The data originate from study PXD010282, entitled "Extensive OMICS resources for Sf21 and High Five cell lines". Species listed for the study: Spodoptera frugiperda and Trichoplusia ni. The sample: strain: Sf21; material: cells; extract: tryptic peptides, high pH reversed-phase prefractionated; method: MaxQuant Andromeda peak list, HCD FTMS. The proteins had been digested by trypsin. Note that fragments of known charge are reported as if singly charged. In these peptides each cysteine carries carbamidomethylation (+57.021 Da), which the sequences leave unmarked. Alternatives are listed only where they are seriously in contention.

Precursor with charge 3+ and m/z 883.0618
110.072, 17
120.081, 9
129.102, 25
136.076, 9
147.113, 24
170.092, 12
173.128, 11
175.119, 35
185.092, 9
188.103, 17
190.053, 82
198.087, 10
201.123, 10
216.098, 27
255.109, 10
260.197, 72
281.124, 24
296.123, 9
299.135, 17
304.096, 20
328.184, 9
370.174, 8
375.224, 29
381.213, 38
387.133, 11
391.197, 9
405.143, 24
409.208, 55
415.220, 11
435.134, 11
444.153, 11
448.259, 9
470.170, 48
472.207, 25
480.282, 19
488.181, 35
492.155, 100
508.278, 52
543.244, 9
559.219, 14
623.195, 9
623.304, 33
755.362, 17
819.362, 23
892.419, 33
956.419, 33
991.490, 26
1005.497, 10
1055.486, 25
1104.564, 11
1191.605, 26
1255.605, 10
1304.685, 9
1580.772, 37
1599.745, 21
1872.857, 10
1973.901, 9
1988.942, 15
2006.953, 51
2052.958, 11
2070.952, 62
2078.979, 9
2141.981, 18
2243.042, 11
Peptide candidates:
#1 [+42.0106]-M[+15.9949]NTTAPTSADACLSIVHSLM[+15.9949]CHR - 0.99
Monoisotopic mass: 2646.1659 Da; Bonds covered: 14 of 22; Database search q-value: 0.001; Order not fixed by the main ion series: S8-D10, A11-L13, S14-I15, S18-M20, C21-H22
Fragment annotation: y1 175.119; y3 472.207; y6 819.362; y7 956.419; y8 1055.486; y10 1255.605; y13 1599.745; y16 1872.857; y17 1973.901; y18 2070.952; y19 2141.981; y20 2243.042; b1 190.053; b2 304.096; b3 405.143; y6-CH4SO 755.362; y7-CH4SO 892.419; y8-CH4SO 991.490; y10-CH4SO 1191.605; y11-CH4SO 1304.685; y18-CH4SO 2006.953; y18-H2O 2052.958; b3-H2O 387.133; b4-H2O 488.181; b5-H2O 559.219; int(PTSADA) 543.244; imm(H) 110.072